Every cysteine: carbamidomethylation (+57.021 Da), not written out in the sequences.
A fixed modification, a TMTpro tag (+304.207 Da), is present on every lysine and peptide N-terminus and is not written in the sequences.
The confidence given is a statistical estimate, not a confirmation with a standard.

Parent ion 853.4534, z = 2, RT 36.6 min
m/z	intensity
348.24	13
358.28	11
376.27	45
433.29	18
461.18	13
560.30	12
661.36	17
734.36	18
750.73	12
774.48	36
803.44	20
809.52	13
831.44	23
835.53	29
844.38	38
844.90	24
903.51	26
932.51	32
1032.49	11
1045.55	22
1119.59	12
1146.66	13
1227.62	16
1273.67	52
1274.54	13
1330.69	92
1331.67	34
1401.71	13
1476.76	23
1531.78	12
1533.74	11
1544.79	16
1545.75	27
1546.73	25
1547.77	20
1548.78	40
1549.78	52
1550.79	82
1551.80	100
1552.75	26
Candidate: AGPGSEELTVTNAR
Posterior probability: 99%
Modifications: only the fixed ones
Elemental formula: C65[13C]7H121N19[15N]2O26
Bonds covered: 10 of 13
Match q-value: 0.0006
From protein: Kinesin-like protein KIFC1 (KIFC1, Q9BW19)
Location: 490-503
Species: Homo sapiens
Residues whose order the peaks leave open: P3-G4, T11-A13
Identified fragments: 348.24 = a1+, 376.27 = b1+, 433.29 = b2+, 461.18 = y4+, 560.30 = y5+, 661.36 = y6+, 774.48 = y7+, 803.44 = b6+, 844.38 = precursor-H2O++, 903.51 = y8+, 932.51 = b7+, 1032.49 = y9+, 1045.55 = b8+, 1119.59 = y10+, 1146.66 = b9+, 1227.62 = b10-H2O+, 1273.67 = y12+, 1274.54 = y12+ isotope, 1330.69 = y13+, 1331.67 = y13+ isotope, 1531.78 = b13+

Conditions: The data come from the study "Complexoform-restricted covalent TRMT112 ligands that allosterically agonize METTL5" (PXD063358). Species of origin: Homo sapiens. Recorded for this sample: strain: Ramos; material: cells; extract: streptavidin enrichment of probe-labelled proteins (protein-directed ABPP); method: TMT multiplex, MS3, Orbitrap; multiplexed conditions: DMSO or competitors FWG-1A, FWG-1B, FWG-2A, FWG-2B (50 µM, 3 h) followed by alkyne probes FWG-3A, FWG-3B, FWG-4A, FWG-4B (10 µM, 1 h); fraction: 04. For digestion, trypsin was used. Precursors were fragmented using CID. The fragment scans are low resolution (about ±0.5 m/z).